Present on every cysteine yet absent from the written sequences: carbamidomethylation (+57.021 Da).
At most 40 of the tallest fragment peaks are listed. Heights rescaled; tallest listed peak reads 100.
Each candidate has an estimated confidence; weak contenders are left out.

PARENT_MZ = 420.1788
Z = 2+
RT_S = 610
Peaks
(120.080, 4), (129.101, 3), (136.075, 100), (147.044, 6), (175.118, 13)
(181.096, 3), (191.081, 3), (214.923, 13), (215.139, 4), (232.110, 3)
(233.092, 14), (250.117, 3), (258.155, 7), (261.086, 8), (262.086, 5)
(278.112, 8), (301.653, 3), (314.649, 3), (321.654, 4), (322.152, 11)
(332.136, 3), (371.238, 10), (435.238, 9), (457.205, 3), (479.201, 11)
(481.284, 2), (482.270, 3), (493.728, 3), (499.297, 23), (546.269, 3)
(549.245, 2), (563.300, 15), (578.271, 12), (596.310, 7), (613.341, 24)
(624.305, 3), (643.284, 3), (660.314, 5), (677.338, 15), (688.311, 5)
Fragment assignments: 175.118 is y1; 262.086 is b2; 479.201 is y4; 578.271 is y5
Putative peptide: TCVSCGR [0.30]
Precursor neutral mass: 838.343 Da

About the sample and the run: organism=Mus musculus. The sample: material: prostate tissue small extracellular vesicles; extract: ultracentrifugation with iodixanol density cushion. The peptides result from digestion with trypsin. The peptide ions were fragmented by HCD; the mass spectrometer was Q Exactive HF.